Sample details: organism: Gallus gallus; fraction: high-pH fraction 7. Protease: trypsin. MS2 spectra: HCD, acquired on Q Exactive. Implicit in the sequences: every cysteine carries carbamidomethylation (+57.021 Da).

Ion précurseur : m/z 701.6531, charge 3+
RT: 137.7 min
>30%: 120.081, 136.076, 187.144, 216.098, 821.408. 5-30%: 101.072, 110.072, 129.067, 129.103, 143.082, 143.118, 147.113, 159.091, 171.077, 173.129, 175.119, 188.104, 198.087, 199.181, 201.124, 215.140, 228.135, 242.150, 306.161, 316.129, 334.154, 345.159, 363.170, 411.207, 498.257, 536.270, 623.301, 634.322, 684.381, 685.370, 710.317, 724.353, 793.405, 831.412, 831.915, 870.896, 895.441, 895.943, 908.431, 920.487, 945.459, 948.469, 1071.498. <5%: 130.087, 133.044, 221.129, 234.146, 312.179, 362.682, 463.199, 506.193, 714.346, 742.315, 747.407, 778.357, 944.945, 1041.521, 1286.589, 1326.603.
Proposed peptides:
  NTFWEVDGSM[Oxidation]VPPEWHR (0.99)
Precursor error: +2.8 ppm; Cleavages seen: 8 of 16; Organism: Gallus gallus; Order taken from the database: N1-T2, W4-V6, D7-V11, P13-E14
Peaks accounted for:
imm(H)	110.072
imm(F)	120.081
imm(W)	159.091
y1	175.119
a2	188.104
b2-18	198.087
b2	216.098
int. FW-28	306.161
y2	312.179
int. WE	316.129
int. FW	334.154
b3-18	345.159
y5(2+)	362.682
b3	363.170
y6(2+)	411.207
int. FWE	463.199
y3	498.257
y5	724.353
y6	821.408
y14(2+)	870.896
y11	1326.603